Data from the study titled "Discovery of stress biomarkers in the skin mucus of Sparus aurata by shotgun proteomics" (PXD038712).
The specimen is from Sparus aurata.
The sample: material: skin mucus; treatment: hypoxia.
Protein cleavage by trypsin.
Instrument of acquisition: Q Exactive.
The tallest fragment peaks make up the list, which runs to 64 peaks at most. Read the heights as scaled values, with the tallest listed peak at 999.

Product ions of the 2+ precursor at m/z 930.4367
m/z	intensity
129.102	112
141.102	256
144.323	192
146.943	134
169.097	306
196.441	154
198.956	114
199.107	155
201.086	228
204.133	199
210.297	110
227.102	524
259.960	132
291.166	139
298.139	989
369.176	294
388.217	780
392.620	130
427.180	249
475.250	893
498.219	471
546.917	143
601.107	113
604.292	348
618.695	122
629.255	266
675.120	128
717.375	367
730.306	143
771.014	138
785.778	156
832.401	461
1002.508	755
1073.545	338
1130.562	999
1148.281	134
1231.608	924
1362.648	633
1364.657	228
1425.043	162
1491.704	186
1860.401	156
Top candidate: APEAEMTGAGIDIESPSGK (prob. 0.99)
Modified residues: none
Theoretical neutral mass: 1858.8619 Da
Error: -1.6 ppm
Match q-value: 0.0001
From protein: AHNAK nucleoprotein (AHNAK, A0A671VWS5)
Residues: 5198-5216
Taxon: Sparus aurata
Observed mass: 1858.859 Da
Stretches of unproven order: A1-P2, G10-I11, G18-K19
Fragment matches:
y2 204.133
y3 291.166
y4 388.217
y5 475.250
y6 604.292
y7 717.375
y8 832.401
y10 1002.508
y11 1073.545
y12 1130.562
y13 1231.608
y14 1362.648
y15 1491.704
b2 169.097
b3 298.139
b4 369.176
b5 498.219
b6 629.255
b7 730.306
y1-18 129.102
a2 141.102
int. PE-28 199.107
int. EA 201.086
int. PE 227.102
int. PEAE 427.180